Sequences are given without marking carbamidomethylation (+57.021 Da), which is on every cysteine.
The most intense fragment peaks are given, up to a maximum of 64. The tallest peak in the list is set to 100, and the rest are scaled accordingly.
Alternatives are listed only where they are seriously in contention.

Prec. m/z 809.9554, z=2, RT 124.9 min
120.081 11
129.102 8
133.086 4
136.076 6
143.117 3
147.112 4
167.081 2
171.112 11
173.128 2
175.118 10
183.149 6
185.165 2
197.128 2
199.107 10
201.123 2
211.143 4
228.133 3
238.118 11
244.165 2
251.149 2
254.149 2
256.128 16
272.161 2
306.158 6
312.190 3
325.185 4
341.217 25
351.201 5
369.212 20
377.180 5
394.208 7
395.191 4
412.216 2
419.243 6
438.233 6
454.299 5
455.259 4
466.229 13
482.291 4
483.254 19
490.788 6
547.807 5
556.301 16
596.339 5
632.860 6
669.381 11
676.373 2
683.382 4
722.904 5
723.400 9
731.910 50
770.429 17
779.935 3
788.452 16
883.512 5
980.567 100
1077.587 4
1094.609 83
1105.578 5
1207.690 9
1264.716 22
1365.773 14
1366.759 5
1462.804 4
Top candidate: (carb)-LPTGINPLTLHIMR [very strong]
Modified residues: carbamylation on the N-terminus
Molecular formula: C72H123N21O19S
Explained intensity: 78%
Protein match: WD repeat-containing protein 44 (WDR44, Q5JSH3)
Residues whose order the peaks leave open: none
Assigned peaks: 129.102 -> a_1, 143.117 -> internal-GI-CO, 171.112 -> internal-GI, 175.118 -> y_1, 183.149 -> internal-PL-CO, 199.107 -> internal-PT, 211.143 -> internal-PL, 228.133 -> internal-IN, 238.118 -> internal-PTG-H2O, 251.149 -> internal-LH, 254.149 -> b_2, 256.128 -> internal-PTG, 272.161 -> internal-TGI, 306.158 -> y_2, 312.190 -> internal-PLT, 325.185 -> internal-INP, 369.212 -> internal-PTGI, 394.208 -> b_4-H2O, 412.216 -> b_4, 419.243 -> y_3, 483.254 -> internal-PTGIN, 490.788 -> y_8^2, 547.807 -> y_9^2, 556.301 -> y_4, 632.860 -> y_11^2, 669.381 -> y_5, 683.382 -> y_12^2, 722.904 -> b_13^2, 723.400 -> y_13-NH3^2, 731.910 -> y_13^2, 770.429 -> y_6, 883.512 -> y_7, 980.567 -> y_8, 1077.587 -> y_9-NH3, 1094.609 -> y_9, 1207.690 -> y_10, 1264.716 -> y_11, 1365.773 -> y_12, 1462.804 -> y_13

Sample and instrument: Species sampled: Homo sapiens. Experimental condition: run type: fraction series; strain: HEK293; material: cells; dose: 1 mg peptide; fraction: 06. The protease here was trypsin. Acquired with HCD fragmentation.